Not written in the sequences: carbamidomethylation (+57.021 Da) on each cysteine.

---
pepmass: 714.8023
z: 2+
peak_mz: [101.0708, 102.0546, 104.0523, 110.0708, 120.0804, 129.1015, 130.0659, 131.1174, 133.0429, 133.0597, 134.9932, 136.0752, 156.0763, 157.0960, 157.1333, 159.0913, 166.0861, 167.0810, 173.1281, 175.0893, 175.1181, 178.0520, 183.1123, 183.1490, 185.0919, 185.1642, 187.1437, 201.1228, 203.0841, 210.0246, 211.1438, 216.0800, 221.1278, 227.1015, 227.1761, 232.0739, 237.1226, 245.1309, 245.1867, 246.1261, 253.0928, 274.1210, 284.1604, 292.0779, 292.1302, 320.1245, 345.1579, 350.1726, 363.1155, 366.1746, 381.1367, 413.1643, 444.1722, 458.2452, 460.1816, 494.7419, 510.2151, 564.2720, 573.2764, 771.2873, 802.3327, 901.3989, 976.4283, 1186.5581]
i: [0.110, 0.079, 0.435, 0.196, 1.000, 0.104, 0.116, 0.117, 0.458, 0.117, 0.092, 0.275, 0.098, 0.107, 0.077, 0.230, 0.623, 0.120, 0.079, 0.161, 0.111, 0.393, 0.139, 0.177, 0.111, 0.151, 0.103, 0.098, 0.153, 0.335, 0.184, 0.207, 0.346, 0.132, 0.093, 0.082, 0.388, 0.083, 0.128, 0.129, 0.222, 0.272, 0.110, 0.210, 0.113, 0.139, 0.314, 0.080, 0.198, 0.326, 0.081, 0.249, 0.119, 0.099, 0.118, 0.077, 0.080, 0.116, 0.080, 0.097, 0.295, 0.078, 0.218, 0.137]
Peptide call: ICALDDNVCMAF
Probability: 0.99
Formula: C59H93N15O20S3; Intensity explained: 38%; Backbone bonds with an ion: 8 of 11; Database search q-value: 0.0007; Protein's organism: Mus musculus; Observed mass: 1427.590 Da; Order not fixed by the main ion series: I1-C2, D6-N7, C9-M10
Matched peaks:
  120.0804 Imm-F
  166.0861 y1
  133.0429 Imm-C(cam)
  104.0523 Imm-M
  237.1226 y2
  345.1579 b3
  802.3327 b7
  274.1210 b2
  363.1155 int(CMA)
  246.1261 a2
  444.1722 int(DDNV)
  460.1816 int(CALD)
  458.2452 b4
  573.2764 b5
  901.3989 b8

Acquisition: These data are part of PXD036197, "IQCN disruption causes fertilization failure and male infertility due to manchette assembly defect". Organism of origin: Mus musculus. Conditions of this sample: strain: C57BL/6J; material: testis; time: 8 weeks of age; extract: calmodulin immunoprecipitation eluate. The proteins were cleaved with trypsin. Instrument = Q Exactive HF. Note that fragments of known charge are reported as if singly charged.